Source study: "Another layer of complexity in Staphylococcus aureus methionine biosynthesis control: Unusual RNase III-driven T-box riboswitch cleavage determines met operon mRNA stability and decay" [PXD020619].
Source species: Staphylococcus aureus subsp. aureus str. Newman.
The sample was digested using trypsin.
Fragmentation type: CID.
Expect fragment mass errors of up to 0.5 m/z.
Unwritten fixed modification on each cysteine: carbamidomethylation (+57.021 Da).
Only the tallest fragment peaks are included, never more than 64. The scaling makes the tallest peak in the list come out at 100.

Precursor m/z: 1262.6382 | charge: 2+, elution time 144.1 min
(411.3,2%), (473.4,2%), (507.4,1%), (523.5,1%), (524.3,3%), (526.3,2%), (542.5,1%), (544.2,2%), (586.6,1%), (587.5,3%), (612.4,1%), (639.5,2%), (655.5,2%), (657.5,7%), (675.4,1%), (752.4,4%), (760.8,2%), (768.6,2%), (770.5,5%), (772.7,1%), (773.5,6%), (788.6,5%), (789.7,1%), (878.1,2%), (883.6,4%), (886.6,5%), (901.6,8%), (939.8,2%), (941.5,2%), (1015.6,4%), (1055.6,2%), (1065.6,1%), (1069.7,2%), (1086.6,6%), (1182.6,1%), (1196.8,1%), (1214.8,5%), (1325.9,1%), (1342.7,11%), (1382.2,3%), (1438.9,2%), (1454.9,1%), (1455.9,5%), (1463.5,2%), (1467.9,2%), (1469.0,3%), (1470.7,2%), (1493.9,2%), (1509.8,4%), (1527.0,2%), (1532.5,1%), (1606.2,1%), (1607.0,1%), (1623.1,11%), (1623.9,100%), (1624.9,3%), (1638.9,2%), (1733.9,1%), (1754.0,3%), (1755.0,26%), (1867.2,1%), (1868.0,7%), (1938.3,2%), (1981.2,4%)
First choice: IDSVEILMPALQQAELWEESGR(+10.01)
Certainty: high
Not ruled out: -
Share of listed intensity explained: 72% | Backbone bonds with an ion: 13 of 21 | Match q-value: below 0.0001 | Protein match: Proline--tRNA ligase (proS, A6QGG3) | Position in protein: 64-85 | Taxon: Staphylococcus aureus | Residues whose order the peaks leave open: I1-E5, E18-R22
Assigned peaks:
1623.9  y14
1755.0  y15
1342.7  y11
901.6  b8
657.5  b6
1868.0  y16
773.5  y6
1086.6  y9
1455.9  y12
886.6  y7
1214.8  y10
770.5  b7
883.6  b8-18
1015.6  y8
1981.2  y17
1624.9  y14 isotope
587.5  y5
1069.7  b10
639.5  b6-18
1527.0  y13
1638.9  b15
526.3  b5-18